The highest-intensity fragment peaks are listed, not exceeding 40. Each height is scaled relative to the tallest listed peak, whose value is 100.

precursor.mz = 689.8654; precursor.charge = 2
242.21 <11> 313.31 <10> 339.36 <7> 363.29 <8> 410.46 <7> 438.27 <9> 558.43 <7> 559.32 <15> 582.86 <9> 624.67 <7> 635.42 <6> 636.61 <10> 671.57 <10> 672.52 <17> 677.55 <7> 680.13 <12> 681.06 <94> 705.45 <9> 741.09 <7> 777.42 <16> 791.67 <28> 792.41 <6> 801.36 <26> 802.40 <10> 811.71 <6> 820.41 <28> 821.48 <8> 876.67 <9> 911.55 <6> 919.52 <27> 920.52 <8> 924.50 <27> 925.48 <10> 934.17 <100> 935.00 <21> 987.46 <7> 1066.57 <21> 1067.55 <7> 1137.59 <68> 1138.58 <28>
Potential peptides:
1. IQAFVDGTAISEK (prob. 99%)
Mods: none
Chemical formula: C61H99N15O21
Mass error: +1.6 ppm
Intensity explained: 47%
Bond coverage: 6 of 12
Precursor neutral mass: 1377.716 Da
Fragment matches: 363.29 -> y3, 705.45 -> y7, 820.41 -> y8, 919.52 -> y9, 1066.57 -> y10, 1137.59 -> y11, 242.21 -> b2, 313.31 -> b3, 559.32 -> b5, 681.06 -> precursor-H2O++, 821.48 -> y8 M+1, 920.52 -> y9 M+1, 1067.55 -> y10 M+1, 1138.58 -> y11 M+1

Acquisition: Organisms in this study: Bathymodiolus thermophilus and Bathymodiolus azoricus. Conditions of this sample: material: gill tissue. Proteins were proteolysed with trypsin. Low-resolution MS/MS; allow 0.5 m/z on fragment masses.